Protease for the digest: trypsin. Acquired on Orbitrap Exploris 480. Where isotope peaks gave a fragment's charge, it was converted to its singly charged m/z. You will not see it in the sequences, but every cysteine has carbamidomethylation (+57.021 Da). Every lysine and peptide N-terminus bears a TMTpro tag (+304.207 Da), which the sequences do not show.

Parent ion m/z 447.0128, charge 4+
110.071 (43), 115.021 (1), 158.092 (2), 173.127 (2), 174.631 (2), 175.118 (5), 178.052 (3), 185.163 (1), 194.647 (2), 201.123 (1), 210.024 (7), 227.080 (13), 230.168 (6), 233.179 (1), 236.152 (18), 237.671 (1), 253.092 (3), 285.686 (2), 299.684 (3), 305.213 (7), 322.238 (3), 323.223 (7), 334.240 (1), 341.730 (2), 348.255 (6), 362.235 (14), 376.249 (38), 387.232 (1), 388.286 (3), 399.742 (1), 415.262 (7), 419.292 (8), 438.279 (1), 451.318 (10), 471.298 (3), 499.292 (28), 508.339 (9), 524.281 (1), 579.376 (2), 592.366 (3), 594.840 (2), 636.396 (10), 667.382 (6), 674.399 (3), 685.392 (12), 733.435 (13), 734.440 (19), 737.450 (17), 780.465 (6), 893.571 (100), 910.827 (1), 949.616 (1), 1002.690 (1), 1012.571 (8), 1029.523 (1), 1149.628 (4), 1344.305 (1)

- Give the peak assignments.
  451.32: y1, 508.34: y2, 579.38: y3, 636.40: y4, 387.23: y5^2, 362.24: b1, 499.29: b2, 299.68: b3^2, 685.39: b4, 399.74: b5^2, 1012.57: b7, 1149.63: b8, 667.38: b4-H2O, 780.47: b5-H2O, 334.24: a1, 471.30: a2, 110.07: imm H, 305.21: intact tag

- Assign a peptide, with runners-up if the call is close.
  GHVSLVDHGAGK (0.99)

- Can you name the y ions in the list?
  y1, y2, y3, y4 and y5.